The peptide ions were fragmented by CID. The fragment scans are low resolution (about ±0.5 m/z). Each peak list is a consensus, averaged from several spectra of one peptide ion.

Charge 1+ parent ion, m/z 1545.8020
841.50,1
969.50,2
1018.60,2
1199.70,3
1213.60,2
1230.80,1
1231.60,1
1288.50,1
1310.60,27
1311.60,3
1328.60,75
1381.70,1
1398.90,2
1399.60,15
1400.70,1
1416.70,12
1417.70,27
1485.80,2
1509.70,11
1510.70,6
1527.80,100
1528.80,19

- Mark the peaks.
  1018.60 y9, 1416.70 y12 +RIE, 969.50 b8, 1328.60 b11 +PFD, 1399.60 b12 +A, 1310.60 b11-H2O, 1527.80 precursor-H2O, 1311.60 b11-H2O 13C, 1400.70 b12 13C

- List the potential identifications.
  ERIEAQNKPFDAK - confident, 99%